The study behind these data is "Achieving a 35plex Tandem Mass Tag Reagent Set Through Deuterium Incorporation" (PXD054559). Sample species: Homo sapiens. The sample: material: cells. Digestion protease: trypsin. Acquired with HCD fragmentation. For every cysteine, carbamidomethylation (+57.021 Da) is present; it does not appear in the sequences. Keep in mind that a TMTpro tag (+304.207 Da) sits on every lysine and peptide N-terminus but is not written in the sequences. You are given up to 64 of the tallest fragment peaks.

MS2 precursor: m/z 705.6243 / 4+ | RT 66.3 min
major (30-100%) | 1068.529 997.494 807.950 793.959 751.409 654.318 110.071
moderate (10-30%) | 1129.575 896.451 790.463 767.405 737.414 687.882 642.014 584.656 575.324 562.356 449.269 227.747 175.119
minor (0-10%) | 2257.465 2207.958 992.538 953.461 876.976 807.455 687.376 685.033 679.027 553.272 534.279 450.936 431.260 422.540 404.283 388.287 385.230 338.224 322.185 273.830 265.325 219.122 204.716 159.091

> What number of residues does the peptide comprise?
It has 23 residues.

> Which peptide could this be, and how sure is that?
GSILDAMRPQQLHATEITSSGFR - high, 99%

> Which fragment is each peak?
175.119 -> y1, 322.185 -> y2, 553.272 -> y5, 654.318 -> y6, 767.405 -> y7, 896.451 -> y8, 997.494 -> y9, 1068.529 -> y10, 1129.575 -> y20^2, 449.269 -> b2, 562.356 -> b3, 790.463 -> b5, 992.538 -> b7, 687.376 -> b10^2, 751.409 -> b11^2, 807.950 -> b12^2, 584.656 -> b13^3, 642.014 -> b15^3, 685.033 -> b16^3, 431.260 -> b2-18, 110.071 -> imm(H), 687.882 -> b10^2 13C

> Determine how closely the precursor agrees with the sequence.
Against the calculated m/z of 705.6253, the error is -1.4 ppm.

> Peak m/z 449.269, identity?
m/z 449.269 is assigned as b2, that is, the first 2 residues (GS), charge 1+.

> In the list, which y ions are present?
y1, y2, y5, y6, y7, y8, y9, y10 and y20.